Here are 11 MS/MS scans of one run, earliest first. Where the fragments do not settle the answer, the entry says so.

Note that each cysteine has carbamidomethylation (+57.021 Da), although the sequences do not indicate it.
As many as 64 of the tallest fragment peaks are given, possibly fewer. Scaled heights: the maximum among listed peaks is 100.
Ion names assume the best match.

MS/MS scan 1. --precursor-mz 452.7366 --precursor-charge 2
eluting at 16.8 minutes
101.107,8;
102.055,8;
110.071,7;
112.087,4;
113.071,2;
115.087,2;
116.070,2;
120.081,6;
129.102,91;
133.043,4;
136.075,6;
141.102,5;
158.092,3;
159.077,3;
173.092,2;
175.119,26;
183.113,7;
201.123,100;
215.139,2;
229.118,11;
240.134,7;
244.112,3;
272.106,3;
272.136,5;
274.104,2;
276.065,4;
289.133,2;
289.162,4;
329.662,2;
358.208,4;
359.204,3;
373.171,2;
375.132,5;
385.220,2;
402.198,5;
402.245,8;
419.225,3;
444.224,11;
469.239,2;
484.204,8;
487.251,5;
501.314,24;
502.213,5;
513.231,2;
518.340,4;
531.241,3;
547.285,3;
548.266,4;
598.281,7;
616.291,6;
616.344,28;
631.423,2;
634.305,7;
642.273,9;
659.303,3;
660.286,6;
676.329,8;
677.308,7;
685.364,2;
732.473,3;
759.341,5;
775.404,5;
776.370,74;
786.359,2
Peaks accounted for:
175.119	y1
289.162	y2
402.245	y3
501.314	y4
616.344	y5
776.370	y6
289.133	b2
158.092	y1-NH3
272.136	y2-NH3
385.220	y3-NH3
759.341	y6-NH3
272.106	b2-NH3
101.107	a1
444.224	precursor-NH3^2
375.132	CDV internal
112.087	imm(R-NH3)
133.043	imm(C(cam))
Putative IDs:
* KCDVLNR | 98%
PTMs: only the fixed ones
Formula: C36H65N13O12S
Monoisotopic mass: 903.4596 Da
Bond coverage: 6 of 6

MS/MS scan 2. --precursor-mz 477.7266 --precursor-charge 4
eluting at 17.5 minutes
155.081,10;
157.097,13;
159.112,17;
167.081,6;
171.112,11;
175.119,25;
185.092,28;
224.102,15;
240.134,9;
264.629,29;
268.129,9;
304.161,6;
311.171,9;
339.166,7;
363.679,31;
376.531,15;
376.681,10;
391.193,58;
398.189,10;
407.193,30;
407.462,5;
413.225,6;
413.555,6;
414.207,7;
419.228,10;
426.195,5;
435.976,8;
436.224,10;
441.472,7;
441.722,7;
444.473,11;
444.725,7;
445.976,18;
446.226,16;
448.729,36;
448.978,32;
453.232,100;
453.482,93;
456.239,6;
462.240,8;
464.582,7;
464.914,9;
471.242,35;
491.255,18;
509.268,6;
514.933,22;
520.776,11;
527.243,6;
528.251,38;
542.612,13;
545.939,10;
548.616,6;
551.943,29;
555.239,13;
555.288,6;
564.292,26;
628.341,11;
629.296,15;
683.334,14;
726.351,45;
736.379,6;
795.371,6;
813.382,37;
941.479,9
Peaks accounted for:
175.119	y1
304.161	y2
391.193	y3
528.251	y4
264.629	y4^2
629.296	y5
726.351	y6
363.679	y6^2
813.382	y7
407.193	y7^2
941.479	y8
471.242	y8^2
520.776	y9^2
564.292	y10^2
376.531	y10^3
628.341	y11^2
419.228	y11^3
462.240	y12^3
736.379	y13^2
491.255	y13^3
514.933	y14^3
548.616	y15^3
435.976	y16^4
795.371	y7-H2O
398.189	y7-H2O^2
555.288	y10-H2O^2
167.081	b2-H3PO4
268.129	b3-H3PO4
339.166	b4-H3PO4
426.195	b5-H3PO4
555.239	b6-H3PO4
683.334	b7-H3PO4
453.232	precursor-H3PO4^4
157.097	SP-CO internal
185.092	SP internal
436.224	y16^4 isotope
453.482	precursor-H3PO4^4 isotope
Putative IDs:
* S[+79.9663]PTASEKSVKSPTHSER | 70%
* SPT[+79.9663]ASEKSVKSPTHSER | 20%
Too few site-determining ions to place the modification firmly.

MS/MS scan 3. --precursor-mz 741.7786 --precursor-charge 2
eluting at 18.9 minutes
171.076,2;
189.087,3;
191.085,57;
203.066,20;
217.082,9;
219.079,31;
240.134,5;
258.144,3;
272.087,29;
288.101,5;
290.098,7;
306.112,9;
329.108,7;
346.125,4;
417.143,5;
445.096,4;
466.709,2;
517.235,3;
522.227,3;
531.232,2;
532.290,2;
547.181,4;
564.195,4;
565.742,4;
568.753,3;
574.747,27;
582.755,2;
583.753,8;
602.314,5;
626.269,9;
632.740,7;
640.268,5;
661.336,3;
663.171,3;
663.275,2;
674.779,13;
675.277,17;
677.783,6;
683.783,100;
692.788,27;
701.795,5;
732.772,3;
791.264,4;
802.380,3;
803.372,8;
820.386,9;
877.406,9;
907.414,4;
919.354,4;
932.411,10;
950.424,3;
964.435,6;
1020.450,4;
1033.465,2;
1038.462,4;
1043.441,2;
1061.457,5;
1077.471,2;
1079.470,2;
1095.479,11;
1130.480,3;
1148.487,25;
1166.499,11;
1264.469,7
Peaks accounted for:
445.096	y4
663.171	y6
791.264	y7
919.354	y8
1264.469	y11
632.740	y11^2
219.079	b2
306.112	b3
564.195	b5
820.386	b7
907.414	b8
1038.462	b9
1095.479	b10
203.066	y2-H2O
290.098	y3-H3PO4
950.424	y9-H3PO4
1079.470	y10-H3PO4
1166.499	y11-H3PO4
583.753	y11-H3PO4^2
288.101	b3-H2O
417.143	b4-H2O
802.380	b7-H2O
1020.450	b9-H2O
1077.471	b10-H2O
582.755	b11-H3PO4^2
626.269	b12-H3PO4^2
191.085	a2
692.788	precursor-H3PO4^2
732.772	precursor-H2O^2
189.087	SE-CO internal
217.082	SE internal
240.134	EK-H2O internal
258.144	EK internal
346.125	SEE internal
Putative IDs:
* SMSEEKKSMGS[+79.9663]SD | 75%
* SMSEEKKSMGSS[+79.9663]D | 25%
Too few site-determining ions to place the modification firmly.

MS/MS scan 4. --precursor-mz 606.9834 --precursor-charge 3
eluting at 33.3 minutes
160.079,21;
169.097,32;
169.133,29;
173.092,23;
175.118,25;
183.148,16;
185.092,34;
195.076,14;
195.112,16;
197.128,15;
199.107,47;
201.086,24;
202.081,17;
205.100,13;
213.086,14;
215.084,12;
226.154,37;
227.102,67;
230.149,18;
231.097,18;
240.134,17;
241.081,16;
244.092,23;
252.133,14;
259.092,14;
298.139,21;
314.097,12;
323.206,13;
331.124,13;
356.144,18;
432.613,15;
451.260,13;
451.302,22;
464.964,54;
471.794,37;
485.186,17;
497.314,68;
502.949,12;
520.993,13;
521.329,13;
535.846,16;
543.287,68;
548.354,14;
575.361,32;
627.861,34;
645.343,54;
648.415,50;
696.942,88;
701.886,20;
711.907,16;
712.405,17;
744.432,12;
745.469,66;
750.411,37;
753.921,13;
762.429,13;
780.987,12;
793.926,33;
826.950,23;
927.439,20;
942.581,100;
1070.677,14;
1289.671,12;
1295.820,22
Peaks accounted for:
175.118	y1
744.432	y7
1289.671	y13
645.343	y13^2
701.886	y14^2
750.411	y15^2
793.926	y16^2
215.084	b2-H2O
205.100	a2
Putative IDs:
* MTSPIGSGSEKSAKSPVR | 90%
PTMs: none
Formula: C75H131N23O27S
Monoisotopic mass: 1817.9305 Da
Bond coverage: 6 of 17

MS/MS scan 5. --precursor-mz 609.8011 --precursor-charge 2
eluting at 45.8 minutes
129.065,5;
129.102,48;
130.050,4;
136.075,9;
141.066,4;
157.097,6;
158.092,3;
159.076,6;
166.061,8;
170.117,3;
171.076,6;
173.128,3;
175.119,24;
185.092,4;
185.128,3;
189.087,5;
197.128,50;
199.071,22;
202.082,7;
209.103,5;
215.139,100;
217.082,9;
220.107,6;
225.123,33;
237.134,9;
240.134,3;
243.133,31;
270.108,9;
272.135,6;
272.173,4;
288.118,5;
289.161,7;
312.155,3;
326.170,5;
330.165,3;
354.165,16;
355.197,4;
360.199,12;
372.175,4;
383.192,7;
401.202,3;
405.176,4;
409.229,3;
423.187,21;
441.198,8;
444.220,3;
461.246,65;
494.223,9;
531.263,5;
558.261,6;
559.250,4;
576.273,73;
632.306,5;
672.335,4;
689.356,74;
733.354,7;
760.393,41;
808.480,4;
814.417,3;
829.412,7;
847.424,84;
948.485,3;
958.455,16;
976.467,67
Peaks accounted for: no ion series assigned
Putative IDs: none found

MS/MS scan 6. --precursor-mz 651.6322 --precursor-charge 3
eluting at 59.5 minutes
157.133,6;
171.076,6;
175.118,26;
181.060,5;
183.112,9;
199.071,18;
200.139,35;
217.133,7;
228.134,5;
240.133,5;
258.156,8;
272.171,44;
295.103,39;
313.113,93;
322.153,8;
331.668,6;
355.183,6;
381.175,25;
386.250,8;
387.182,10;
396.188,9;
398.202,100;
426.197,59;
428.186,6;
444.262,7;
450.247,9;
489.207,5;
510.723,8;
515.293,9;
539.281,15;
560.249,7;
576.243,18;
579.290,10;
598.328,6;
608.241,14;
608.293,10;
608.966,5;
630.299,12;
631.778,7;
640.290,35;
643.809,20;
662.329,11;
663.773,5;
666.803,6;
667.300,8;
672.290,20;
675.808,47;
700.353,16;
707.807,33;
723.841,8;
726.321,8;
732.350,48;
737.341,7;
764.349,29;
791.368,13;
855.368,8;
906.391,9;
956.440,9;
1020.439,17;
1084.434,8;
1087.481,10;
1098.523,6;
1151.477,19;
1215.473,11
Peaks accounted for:
175.118	y1
322.153	y2
450.247	y3
579.290	y4
726.321	y5
855.368	y6
428.186	y6^2
1084.434	y8
1215.473	y9
608.241	y9^2
672.290	y10^2
707.807	y11^2
764.349	y12^2
199.071	b2
313.113	b3
426.197	b4
539.281	b5
1098.523	b10
258.156	y2-CH4SO
386.250	y3-CH4SO
515.293	y4-CH4SO
662.329	y5-CH4SO
791.368	y6-CH4SO
396.188	y6-CH4SO^2
906.391	y7-CH4SO
1020.439	y8-CH4SO
1151.477	y9-CH4SO
576.243	y9-CH4SO^2
640.290	y10-CH4SO^2
663.773	y10-NH3^2
675.808	y11-CH4SO^2
732.350	y12-CH4SO^2
181.060	b2-H2O
295.103	b3-H2O
171.076	a2
398.202	a4
630.299	precursor-CH4SO^3
444.262	LAKM internal
Putative IDs:
* [-17.0265]-QSNILAKMNDEM[+15.9949]EKM[+15.9949]R | 99%
PTMs: cyclisation to pyroglutamate on the N-terminus, oxidation on M12 and oxidation on M15
Formula: C78H133N23O29S3
Monoisotopic mass: 1951.8802 Da
Bond coverage: 13 of 15

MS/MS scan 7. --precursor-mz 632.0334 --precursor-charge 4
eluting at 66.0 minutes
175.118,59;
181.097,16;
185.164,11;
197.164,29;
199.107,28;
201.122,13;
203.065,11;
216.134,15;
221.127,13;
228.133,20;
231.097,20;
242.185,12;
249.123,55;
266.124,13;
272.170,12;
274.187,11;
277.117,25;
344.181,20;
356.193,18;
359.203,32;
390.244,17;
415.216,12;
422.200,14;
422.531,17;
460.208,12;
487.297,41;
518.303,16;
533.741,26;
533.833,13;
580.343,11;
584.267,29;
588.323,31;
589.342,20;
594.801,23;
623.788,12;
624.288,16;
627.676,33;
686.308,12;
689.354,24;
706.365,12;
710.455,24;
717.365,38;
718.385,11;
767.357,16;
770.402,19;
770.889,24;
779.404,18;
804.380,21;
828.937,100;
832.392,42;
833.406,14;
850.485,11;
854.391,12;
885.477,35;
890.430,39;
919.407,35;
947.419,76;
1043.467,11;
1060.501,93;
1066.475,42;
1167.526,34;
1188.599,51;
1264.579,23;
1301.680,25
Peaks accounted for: no ion series assigned
Putative IDs: no confident match
Some peaks fit a peptide that may have been co-isolated: HQGVM[+15.9949]VGMGQKDSYVGDEAQSKR [z=4] - y1 175.118, b2 266.124, y3 390.244, y4 518.303, y5 589.342, y6 718.385, y7 833.406, y8 890.430

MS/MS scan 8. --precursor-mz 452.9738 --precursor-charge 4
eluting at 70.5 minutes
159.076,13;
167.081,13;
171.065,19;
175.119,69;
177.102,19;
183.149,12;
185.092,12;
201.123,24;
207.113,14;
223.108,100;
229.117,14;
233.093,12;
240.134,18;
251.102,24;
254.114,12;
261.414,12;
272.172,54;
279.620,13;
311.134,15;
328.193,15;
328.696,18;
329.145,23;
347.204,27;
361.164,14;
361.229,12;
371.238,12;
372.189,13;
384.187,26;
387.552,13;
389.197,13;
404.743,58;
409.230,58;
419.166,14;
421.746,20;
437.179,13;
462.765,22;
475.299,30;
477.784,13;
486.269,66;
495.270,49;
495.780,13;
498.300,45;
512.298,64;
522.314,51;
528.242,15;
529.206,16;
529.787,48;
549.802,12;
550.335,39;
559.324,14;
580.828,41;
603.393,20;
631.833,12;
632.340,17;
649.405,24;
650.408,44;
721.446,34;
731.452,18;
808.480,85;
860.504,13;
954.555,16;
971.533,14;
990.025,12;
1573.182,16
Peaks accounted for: no ion series assigned
Putative IDs: unassigned

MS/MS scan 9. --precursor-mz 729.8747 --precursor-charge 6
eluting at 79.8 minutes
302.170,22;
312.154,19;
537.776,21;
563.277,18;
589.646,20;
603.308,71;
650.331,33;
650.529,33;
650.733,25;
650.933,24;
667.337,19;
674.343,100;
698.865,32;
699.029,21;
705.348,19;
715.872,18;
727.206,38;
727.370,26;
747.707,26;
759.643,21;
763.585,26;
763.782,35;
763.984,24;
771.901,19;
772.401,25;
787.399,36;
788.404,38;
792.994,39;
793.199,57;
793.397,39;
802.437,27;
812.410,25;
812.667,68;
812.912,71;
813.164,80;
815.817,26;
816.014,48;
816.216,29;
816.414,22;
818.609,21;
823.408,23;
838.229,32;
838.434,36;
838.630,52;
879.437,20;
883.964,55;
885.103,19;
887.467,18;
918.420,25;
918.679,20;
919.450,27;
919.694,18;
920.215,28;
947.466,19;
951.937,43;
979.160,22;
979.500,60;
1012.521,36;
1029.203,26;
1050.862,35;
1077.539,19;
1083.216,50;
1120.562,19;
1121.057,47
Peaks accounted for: no ion series assigned
Putative IDs: no confident match

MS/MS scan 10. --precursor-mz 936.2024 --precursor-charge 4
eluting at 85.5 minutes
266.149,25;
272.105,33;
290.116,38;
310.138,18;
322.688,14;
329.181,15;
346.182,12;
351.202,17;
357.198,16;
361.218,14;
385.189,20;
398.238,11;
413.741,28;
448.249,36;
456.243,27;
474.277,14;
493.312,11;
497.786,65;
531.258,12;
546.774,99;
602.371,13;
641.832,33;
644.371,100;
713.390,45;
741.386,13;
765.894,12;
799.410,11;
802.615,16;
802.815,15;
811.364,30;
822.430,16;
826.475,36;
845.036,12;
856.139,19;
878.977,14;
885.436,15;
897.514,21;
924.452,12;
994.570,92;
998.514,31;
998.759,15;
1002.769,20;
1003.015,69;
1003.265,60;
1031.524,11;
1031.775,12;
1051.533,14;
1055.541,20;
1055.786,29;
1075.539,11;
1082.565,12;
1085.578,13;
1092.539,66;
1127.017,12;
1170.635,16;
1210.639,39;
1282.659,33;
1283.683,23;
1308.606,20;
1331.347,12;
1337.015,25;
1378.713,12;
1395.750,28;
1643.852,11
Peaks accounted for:
361.218	y3
448.249	y4
644.371	y6
322.688	y6^2
811.364	y7
924.452	y8
1092.539	y10
546.774	y10^2
1308.606	y12
290.116	b3
531.258	b5
713.390	y7-H3PO4
357.198	y7-H3PO4^2
826.475	y8-H3PO4
413.741	y8-H3PO4^2
897.514	y9-H3PO4
994.570	y10-H3PO4
497.786	y10-H3PO4^2
1210.639	y12-H3PO4
272.105	b3-H2O
385.189	b4-H2O
329.181	SLQ internal
456.243	PTEK internal
Putative IDs:
* AMSLQCAPTEKPLSDTIKS[+79.9663]PVVSEPAIS[+79.9663]PVSSVR | 60%
* AMSLQCAPTEKPLS[+79.9663]DTIKSPVVSEPAIS[+79.9663]PVSSVR | 15%
* AMSLQCAPT[+79.9663]EKPLSDTIKSPVVSEPAIS[+79.9663]PVSSVR | 10%
* AMSLQCAPTEKPLSDT[+79.9663]IKSPVVSEPAIS[+79.9663]PVSSVR | 5%
Too few site-determining ions to place the modification firmly.

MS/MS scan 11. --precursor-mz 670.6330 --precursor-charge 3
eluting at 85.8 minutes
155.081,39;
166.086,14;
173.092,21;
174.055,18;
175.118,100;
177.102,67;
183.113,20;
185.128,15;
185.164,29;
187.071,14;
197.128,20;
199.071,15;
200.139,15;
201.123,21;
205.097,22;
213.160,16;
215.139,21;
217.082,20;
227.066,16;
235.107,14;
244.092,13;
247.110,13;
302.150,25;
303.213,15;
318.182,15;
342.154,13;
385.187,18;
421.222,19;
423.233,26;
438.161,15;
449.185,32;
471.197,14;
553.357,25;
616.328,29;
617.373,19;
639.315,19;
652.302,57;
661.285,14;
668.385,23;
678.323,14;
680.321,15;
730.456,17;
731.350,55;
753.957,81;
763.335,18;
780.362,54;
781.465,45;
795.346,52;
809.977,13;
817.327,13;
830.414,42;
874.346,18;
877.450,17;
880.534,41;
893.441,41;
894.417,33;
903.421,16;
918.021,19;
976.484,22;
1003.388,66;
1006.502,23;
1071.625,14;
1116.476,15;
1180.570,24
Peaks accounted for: no ion series assigned
Putative IDs: unidentified

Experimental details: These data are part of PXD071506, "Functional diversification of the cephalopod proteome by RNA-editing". The study covers Homo sapiens and Doryteuthis pealeii. The enzyme used for digestion was trypsin. Fragmentation: HCD; instrument: Orbitrap Exploris 480.